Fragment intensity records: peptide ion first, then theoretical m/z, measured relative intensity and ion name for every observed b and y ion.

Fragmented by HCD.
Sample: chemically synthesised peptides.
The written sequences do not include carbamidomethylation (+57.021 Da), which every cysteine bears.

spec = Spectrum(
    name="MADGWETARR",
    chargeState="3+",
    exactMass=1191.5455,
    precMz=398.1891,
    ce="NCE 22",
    ms2=[(175.12, 18, "y1+"), (203.08, 63, "b2+"), (252.16, 12, "y4++"), (316.68, 7, "y5++"), (318.11, 9, "b3+"), (409.72, 15, "y6++"), (438.23, 250, "y7++"), (495.74, 684, "y8++"), (531.26, 999, "y9++")]
)

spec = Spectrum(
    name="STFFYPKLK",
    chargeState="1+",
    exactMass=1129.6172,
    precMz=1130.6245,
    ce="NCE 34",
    ms2=[(147.11, 19, "y1+"), (189.09, 21, "b2+"), (260.20, 189, "y2+"), (336.16, 266, "b3+"), (388.29, 75, "y3+"), (483.22, 176, "b4+"), (485.34, 999, "y4+"), (646.29, 37, "b5+"), (648.41, 172, "y5+"), (743.34, 14, "b6+"), (795.48, 49, "y6+"), (942.54, 37, "y7+"), (984.52, 130, "b8+")]
)

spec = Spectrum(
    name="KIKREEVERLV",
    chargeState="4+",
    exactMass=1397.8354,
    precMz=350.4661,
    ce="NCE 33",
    ms2=[(118.09, 505, "y1+"), (231.17, 116, "y2+"), (242.19, 59, "b2+"), (295.18, 33, "b7+++"), (328.22, 39, "b5++"), (387.27, 820, "y3+"), (390.23, 719, "b9+++"), (392.74, 166, "b6++"), (442.27, 127, "b7++"), (506.79, 410, "b8++"), (515.29, 122, "y8++"), (516.31, 999, "y4+"), (579.34, 101, "y9++"), (584.84, 62, "b9++"), (615.38, 68, "y5+")]
)

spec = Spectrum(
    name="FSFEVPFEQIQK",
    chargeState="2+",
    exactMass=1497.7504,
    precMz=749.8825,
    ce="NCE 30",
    ms2=[(147.11, 63, "y1+"), (235.11, 123, "b2+"), (275.17, 35, "y2+"), (388.26, 26, "y3+"), (445.24, 64, "y7++"), (494.78, 31, "y8++"), (511.22, 202, "b4+"), (516.31, 46, "y4+"), (610.29, 40, "b5+"), (645.36, 25, "y5+"), (889.48, 999, "y7+"), (988.55, 131, "y8+"), (1117.59, 68, "y9+"), (1264.66, 38, "y10+")]
)

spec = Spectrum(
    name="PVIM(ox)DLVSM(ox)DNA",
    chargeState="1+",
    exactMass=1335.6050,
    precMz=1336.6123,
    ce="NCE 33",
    ms2=[(197.13, 248, "b2+"), (310.21, 310, "b3+"), (319.12, 12, "y3+"), (457.25, 409, "b4+"), (466.16, 33, "y4+"), (553.19, 111, "y5+"), (572.27, 999, "b5+"), (652.26, 28, "y6+"), (685.36, 781, "b6+"), (765.34, 26, "y7+"), (784.43, 400, "b7+"), (871.46, 87, "b8+"), (880.37, 9, "y8+"), (1018.49, 16, "b9+"), (1133.52, 52, "b10+"), (1140.49, 11, "y10+"), (1247.56, 25, "b11+")]
)

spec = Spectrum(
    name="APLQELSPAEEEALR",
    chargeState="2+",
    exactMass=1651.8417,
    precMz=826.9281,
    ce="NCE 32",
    ms2=[(169.10, 295, "b2+"), (175.12, 103, "y1+"), (282.18, 139, "b3+"), (288.20, 15, "y2+"), (359.24, 78, "y3+"), (410.24, 197, "b4+"), (457.73, 49, "y8++"), (488.28, 69, "y4+"), (501.25, 22, "y9++"), (539.28, 207, "b5+"), (617.33, 93, "y5+"), (652.37, 107, "b6+"), (686.34, 22, "y12++"), (739.40, 64, "b7+"), (746.37, 48, "y6+"), (791.41, 107, "y14++"), (817.41, 75, "y7+"), (914.46, 999, "y8+"), (1001.49, 911, "y9+"), (1036.53, 10, "b10+"), (1114.57, 539, "y10+"), (1243.62, 490, "y11+"), (1371.68, 229, "y12+"), (1484.76, 191, "y13+"), (1581.81, 8, "y14+")]
)

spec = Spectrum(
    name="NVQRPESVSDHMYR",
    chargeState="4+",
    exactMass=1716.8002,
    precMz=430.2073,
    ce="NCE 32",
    ms2=[(175.12, 923, "y1+"), (214.12, 84, "b2+"), (303.64, 573, "y4++"), (338.18, 448, "y2+"), (361.16, 224, "y5++"), (404.67, 474, "y6++"), (407.52, 66, "y10+++"), (454.21, 127, "y7++"), (459.55, 438, "y11+++"), (469.22, 979, "y3+"), (497.72, 185, "y8++"), (502.24, 999, "y12+++"), (535.26, 195, "y13+++"), (606.28, 668, "y4+"), (610.77, 245, "y10++"), (688.82, 85, "y11++"), (721.31, 317, "y5+"), (808.34, 527, "y6+"), (994.44, 100, "y8+")]
)

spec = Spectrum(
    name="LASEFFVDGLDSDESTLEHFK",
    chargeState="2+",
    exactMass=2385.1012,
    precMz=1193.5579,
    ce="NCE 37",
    ms2=[(147.11, 122, "y1+"), (185.13, 554, "b2+"), (272.16, 438, "b3+"), (294.18, 395, "y2+"), (401.20, 156, "b4+"), (431.24, 999, "y3+"), (560.28, 527, "y4+"), (673.37, 199, "y5+"), (861.45, 263, "y7+"), (990.49, 326, "y8+"), (1105.52, 190, "y9+"), (1192.55, 266, "y10+"), (1307.57, 285, "y11+"), (1477.68, 335, "y13+"), (1592.71, 336, "y14+")]
)

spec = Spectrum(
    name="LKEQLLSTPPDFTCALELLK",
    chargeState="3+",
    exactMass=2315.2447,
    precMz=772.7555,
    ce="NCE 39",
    ms2=[(147.11, 999, "y1+"), (187.14, 60, "y3++"), (242.19, 405, "b2+"), (260.20, 728, "y2+"), (371.23, 181, "b3+"), (373.28, 482, "y3+"), (499.29, 275, "b4+"), (502.32, 346, "y4+"), (612.37, 495, "b5+"), (615.41, 222, "y5+"), (653.84, 220, "y11++"), (686.44, 390, "y6+"), (702.37, 919, "y12++"), (725.46, 203, "b6+"), (846.48, 411, "y7+"), (913.54, 270, "b8+"), (947.52, 452, "y8+"), (1094.59, 216, "y9+"), (1209.62, 187, "y10+"), (1306.67, 371, "y11+"), (1403.72, 118, "y12+")]
)

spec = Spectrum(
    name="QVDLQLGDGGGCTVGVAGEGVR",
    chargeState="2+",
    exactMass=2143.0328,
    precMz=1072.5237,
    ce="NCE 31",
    ms2=[(175.12, 143, "y1+"), (228.13, 184, "b2+"), (274.19, 35, "y2+"), (331.21, 298, "y3+"), (343.16, 395, "b3+"), (456.25, 323, "b4+"), (460.25, 68, "y4+"), (517.27, 413, "y5+"), (584.30, 215, "b5+"), (588.31, 627, "y6+"), (687.38, 85, "y7+"), (697.39, 104, "b6+"), (744.40, 774, "y8+"), (780.88, 30, "y17++"), (843.47, 170, "y9+"), (869.44, 38, "b8+"), (944.52, 177, "y10+"), (1040.50, 84, "b11+"), (1104.55, 97, "y11+"), (1161.57, 171, "y12+"), (1218.59, 134, "y13+"), (1275.61, 676, "y14+"), (1390.64, 210, "y15+"), (1447.66, 999, "y16+"), (1560.74, 570, "y17+"), (1688.80, 109, "y18+"), (1801.89, 36, "y19+"), (1916.91, 43, "y20+")]
)

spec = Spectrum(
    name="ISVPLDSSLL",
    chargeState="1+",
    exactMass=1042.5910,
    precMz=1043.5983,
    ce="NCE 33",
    ms2=[(201.12, 147, "b2+"), (245.19, 77, "y2+"), (300.19, 34, "b3+"), (332.22, 15, "y3+"), (397.24, 95, "b4+"), (419.25, 16, "y4+"), (510.33, 24, "b5+"), (534.28, 22, "y5+"), (625.36, 35, "b6+"), (647.36, 15, "y6+"), (712.39, 43, "b7+"), (744.41, 999, "y7+"), (799.42, 29, "b8+"), (843.48, 94, "y8+"), (912.50, 16, "b9+")]
)